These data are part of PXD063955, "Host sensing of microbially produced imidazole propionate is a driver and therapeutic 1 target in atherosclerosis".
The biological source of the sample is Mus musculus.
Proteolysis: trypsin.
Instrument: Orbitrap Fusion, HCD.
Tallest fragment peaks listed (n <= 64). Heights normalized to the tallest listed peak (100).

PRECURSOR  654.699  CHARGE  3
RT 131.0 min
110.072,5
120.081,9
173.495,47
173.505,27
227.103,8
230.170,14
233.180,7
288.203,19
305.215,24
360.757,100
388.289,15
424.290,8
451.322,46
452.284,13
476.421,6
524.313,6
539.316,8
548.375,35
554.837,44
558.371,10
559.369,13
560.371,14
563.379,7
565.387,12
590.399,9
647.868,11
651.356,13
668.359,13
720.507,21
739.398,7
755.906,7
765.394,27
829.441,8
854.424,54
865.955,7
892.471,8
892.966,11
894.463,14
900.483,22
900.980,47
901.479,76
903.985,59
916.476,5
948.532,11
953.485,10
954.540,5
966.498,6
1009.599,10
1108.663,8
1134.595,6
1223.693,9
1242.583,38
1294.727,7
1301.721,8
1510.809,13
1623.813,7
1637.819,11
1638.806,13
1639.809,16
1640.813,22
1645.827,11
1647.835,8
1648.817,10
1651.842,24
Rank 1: [TMTpro]-FSEADVSSDLRK[TMTpro]
Certainty: near certain
Modifications: a TMTpro tag on the N-terminus and a TMTpro tag on K12
Molecular formula: C73[13C]14H142N18[15N]4O28
Share of listed intensity explained: 40%
Backbone bonds with an ion: 8 of 11
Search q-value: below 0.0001
From protein: Histone PARylation factor 1 (Hpf1, Q8CFE2)
Measured neutral mass: 1961.075 Da
Stretches of unproven order: S7-D9, L10-R11
What each peak is:
451.322 y1
720.507 y3
360.757 y3++
1009.599 y6
1108.663 y7
554.837 y7++
1223.693 y8
1294.727 y9
647.868 y9++
1510.809 y11
755.906 y11++
452.284 b1
539.316 b2
668.359 b3
739.398 b4
854.424 b5
953.485 b6
1242.583 b9
590.399 y2-NH3
424.290 a1
120.081 imm F
305.215 tag ion